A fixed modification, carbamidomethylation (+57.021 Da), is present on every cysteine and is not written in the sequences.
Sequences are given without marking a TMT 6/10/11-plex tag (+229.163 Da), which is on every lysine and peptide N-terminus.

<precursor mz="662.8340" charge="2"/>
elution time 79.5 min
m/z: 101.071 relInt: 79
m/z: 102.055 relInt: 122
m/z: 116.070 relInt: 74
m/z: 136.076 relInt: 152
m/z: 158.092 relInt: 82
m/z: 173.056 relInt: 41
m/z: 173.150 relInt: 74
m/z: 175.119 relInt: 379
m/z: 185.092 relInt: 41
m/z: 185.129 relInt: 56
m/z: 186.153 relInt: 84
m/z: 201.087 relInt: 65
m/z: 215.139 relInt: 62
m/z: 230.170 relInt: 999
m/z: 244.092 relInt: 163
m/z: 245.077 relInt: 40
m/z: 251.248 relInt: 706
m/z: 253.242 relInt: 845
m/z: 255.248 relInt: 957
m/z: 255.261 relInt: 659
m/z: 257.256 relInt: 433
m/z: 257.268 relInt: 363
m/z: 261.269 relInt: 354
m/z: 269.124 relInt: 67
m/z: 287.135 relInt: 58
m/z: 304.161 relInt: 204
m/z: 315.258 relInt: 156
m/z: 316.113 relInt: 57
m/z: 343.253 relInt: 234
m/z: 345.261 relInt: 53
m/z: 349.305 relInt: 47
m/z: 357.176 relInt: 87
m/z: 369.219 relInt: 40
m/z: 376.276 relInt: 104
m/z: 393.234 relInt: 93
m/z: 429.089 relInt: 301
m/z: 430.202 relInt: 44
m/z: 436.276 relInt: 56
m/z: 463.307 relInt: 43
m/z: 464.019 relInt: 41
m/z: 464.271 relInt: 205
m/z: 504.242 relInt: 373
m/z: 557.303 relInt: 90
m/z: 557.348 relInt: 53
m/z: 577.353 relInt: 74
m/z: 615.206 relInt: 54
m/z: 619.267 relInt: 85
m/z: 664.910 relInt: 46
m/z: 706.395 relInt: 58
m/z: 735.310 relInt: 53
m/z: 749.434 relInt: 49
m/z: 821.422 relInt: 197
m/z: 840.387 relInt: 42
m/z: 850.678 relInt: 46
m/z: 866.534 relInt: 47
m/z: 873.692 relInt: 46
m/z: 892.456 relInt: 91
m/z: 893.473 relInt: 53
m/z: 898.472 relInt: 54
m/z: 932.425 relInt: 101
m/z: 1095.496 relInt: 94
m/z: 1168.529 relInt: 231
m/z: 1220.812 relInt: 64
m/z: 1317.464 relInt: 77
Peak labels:
- 175.119: y1
- 304.161: y2
- 504.242: y4
- 619.267: y5
- 932.425: y8
- 393.234: b1
- 464.271: b2
- 577.353: b3
- 706.395: b4
- 821.422: b5
- 892.456: b6
- 158.092: y1-NH3
- 287.135: y2-NH3
- 436.276: a2
- 316.113: internal EDA
- 102.055: imm E
- 136.076: imm Y
- 230.170: intact tag
Ranked matches: {"YALEDAEER": "99%"}
Elemental formula: C54[13C]4H90N13[15N]O21 | Calculated mass: 1323.6510 Da | Bonds covered: 8 of 8 | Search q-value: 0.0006 | Source protein: Reticulocalbin-3 (A0A3Q2E940) | Organism: Cyprinodon variegatus | Precursor neutral mass: 1323.653 Da | Order not shown by the fragments: none

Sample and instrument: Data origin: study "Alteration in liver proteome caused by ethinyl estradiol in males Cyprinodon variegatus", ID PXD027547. The sample comes from Cyprinodon variegatus. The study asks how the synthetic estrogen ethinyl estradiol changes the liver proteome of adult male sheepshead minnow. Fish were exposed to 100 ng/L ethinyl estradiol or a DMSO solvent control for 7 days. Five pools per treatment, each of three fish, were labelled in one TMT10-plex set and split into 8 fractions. The sample: run type: fraction series; material: liver; sex: male; TMT mix: 5 ethinyl estradiol 100 ng/L pools and 5 solvent control (DMSO) pools; time: 7 days exposure. Digestion was done with trypsin. Data were collected on LTQ Orbitrap Elite.